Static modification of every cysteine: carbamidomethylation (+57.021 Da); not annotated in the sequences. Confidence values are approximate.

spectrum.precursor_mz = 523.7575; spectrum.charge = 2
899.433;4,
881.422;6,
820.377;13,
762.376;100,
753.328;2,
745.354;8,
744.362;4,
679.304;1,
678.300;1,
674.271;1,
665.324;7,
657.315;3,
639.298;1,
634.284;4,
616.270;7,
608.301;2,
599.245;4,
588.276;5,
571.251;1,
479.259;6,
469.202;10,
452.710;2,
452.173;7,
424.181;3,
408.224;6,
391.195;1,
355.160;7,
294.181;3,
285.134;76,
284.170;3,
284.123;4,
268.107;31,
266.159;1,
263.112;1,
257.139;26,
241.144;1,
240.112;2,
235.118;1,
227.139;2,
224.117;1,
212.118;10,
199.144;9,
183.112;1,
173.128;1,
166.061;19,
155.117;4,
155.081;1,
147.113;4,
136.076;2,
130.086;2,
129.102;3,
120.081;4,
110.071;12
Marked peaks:
110.07: Imm-H
120.08: Imm-F
129.10: y1-H2O
130.09: y1-NH3
147.11: y1
155.08: int. PG
235.12: int. HP
257.14: a2
284.12: int. PGE
285.13: b2
294.18: y2
355.16: int. PGEA
391.20: y3-NH3
408.22: y3
469.20: int. PGEAN
479.26: y4
608.30: y5
616.27: int. PGEANF
665.32: y6
744.36: y7-H2O
745.35: y7-NH3
753.33: b7
762.38: y7
881.42: y8-H2O
899.43: y8
Possible sequences:
* FHPGEANFK [99%]
Molecular formula: C49H67N13O13
Calculated monoisotopic mass: 1045.4981 Da
Mass error: +2.2 ppm
Backbone bonds with an ion: 8 of 8
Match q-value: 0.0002
Observed mass: 1045.500 Da

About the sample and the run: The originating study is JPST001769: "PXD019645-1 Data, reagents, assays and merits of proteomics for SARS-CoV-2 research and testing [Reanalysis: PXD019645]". The digest was prepared with trypsin. Which instrument? Orbitrap Fusion Lumos.